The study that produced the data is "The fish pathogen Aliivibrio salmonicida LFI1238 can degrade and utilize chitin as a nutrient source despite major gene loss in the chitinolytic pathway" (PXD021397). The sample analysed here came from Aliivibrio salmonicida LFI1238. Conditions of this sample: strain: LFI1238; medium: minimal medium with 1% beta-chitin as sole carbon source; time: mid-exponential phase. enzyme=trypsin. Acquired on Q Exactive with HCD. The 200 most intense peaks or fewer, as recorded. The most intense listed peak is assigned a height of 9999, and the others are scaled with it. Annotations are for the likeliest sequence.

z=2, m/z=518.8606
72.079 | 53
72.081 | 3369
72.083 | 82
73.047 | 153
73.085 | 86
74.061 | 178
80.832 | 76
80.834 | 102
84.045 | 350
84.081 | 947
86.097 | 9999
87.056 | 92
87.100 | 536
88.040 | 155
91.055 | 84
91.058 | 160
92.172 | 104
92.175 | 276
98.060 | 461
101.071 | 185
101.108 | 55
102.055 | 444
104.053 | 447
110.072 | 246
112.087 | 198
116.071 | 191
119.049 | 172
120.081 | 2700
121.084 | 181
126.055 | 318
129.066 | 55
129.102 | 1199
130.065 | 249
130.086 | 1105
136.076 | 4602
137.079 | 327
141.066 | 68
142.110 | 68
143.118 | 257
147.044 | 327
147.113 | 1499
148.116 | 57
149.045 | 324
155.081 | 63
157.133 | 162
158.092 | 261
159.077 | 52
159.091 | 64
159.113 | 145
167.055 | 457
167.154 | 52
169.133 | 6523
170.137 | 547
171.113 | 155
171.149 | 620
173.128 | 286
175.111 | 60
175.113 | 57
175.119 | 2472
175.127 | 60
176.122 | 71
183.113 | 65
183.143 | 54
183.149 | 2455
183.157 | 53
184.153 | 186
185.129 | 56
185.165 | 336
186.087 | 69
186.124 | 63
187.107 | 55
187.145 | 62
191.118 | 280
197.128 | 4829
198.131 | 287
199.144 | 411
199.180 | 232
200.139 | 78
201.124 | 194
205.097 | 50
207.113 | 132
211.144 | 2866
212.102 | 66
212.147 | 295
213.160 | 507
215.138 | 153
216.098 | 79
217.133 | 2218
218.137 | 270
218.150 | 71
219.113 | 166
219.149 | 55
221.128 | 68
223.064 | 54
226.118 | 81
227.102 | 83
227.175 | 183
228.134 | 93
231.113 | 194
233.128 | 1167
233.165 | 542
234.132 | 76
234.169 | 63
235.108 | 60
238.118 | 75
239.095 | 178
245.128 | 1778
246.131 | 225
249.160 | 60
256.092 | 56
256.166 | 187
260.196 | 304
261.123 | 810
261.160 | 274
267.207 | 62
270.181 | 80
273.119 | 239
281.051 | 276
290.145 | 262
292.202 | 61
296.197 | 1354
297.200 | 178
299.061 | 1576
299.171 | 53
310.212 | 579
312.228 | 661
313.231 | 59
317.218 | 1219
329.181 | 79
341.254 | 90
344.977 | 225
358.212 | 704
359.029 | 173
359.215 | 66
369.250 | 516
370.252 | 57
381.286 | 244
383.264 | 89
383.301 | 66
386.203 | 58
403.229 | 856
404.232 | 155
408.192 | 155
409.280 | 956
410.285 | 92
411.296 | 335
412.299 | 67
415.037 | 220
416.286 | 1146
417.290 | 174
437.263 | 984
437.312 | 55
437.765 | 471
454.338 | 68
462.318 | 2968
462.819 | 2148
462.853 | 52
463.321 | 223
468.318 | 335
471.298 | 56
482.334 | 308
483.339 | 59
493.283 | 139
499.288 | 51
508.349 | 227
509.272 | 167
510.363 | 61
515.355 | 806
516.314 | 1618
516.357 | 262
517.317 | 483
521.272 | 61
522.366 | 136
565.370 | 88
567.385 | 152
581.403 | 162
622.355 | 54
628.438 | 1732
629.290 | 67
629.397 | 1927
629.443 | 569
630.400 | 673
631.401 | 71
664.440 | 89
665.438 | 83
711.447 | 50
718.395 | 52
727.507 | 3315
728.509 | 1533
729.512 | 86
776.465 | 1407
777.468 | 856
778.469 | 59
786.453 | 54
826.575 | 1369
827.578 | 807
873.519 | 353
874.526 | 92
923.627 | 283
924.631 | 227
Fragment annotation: 147.113: y1 +K, 260.196: y2 +I, 317.218: y3 +G, 416.286: y4 +V, 515.355: y5 +V, 628.438: y6 +L, 727.507: y7 +V, 826.575: y8 +V, 923.627: y9 +P, 462.318: y9^2, 211.144: b2 +LP, 310.212: b3 +V, 409.280: b4 +V, 522.366: b5 +L, 129.102: y1-H2O, 130.086: y1-NH3, 292.202: b3-H2O, 183.149: a2, 381.286: a4, 256.166: int VVG, 270.181: int VGI, 296.197: int PVV, 312.228: int VVL, 369.250: int LVVG, 411.296: int VVLV, 508.349: int PVVLV, 72.081: imm. V, 84.081: imm. K-NH3, 86.097: imm. L/I, 101.108: imm. K, 73.085: imm. V+i, 87.100: imm. L/I+i, 148.116: y1+i, 184.153: a2+i, 212.147: b2+i, 297.200: int PVV+i, 313.231: int VVL+i, 370.252: int LVVG+i, 410.285: b4+i, 412.299: int VVLV+i, 417.290: y4+i, 462.819: y9^2+i, 463.321: y9^2+2i, 516.357: y5+i, 629.443: y6+i, 728.509: y7+i, 729.512: y7+2i, 827.578: y8+i, 924.631: y9+i
Peptide call: LPVVLVVGIK (confident)
Mods: none
Molecular formula: C51H93N11O11
Error: +1.0 ppm
Backbone bonds with an ion: 9 of 9
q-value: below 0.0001
From protein: ATP-dependent dethiobiotin synthetase BioD (bioD, B6ESC4)
Protein's organism: Aliivibrio salmonicida
Neutral mass: 1035.707 Da